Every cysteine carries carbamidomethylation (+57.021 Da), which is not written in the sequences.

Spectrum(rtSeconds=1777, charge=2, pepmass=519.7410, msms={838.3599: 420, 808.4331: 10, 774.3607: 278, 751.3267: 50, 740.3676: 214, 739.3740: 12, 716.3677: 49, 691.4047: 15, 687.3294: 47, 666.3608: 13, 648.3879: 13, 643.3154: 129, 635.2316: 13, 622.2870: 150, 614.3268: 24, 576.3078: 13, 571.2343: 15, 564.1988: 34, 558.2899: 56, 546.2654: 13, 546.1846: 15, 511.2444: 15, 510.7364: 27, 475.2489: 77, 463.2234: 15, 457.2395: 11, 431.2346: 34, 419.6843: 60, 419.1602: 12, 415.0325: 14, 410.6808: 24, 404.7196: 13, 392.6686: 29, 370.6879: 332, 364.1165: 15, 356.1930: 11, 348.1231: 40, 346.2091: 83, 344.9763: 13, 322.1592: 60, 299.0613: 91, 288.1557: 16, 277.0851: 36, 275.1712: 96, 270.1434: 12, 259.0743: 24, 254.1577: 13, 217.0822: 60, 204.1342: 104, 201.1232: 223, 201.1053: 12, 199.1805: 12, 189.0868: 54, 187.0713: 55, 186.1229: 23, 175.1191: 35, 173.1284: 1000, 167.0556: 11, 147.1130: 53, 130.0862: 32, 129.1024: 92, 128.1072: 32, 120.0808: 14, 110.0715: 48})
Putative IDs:
#1 SLSEM(ox)EAAGK [very high]
Calculated monoisotopic mass: 1037.4699 Da
Precursor error: -2.4 ppm
Cleavages seen: 8 of 9
Taxon: Homo sapiens
Observed mass: 1037.467 Da
Peak annotations: y1 (147.11); y2 (204.13); y3 (275.17); y4 (346.21); y5 (475.25); y6 (622.29); y7 (751.33); y8 (838.36); y8^2 (419.68); b2 (201.12); b3 (288.16); y1-H2O (129.10); y1-NH3 (130.09); y2-H2O (186.12); y5-H2O (457.24); y6-CH4SO (558.29); y7-CH4SO (687.33); y8-CH4SO (774.36); y8-H2O^2 (410.68); b3-H2O (270.14); a2 (173.13); precursor-H2O^2 (510.74); int. SE-CO (189.09); int. SE (217.08); int. EM(ox)-H2O (259.07); int. EM(ox) (277.09); int. M(ox)EA (348.12); int. SEM(ox) (364.12); int. M(ox)EAA (419.16)

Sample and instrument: The sample comes from Homo sapiens. Fragmentation type: HCD.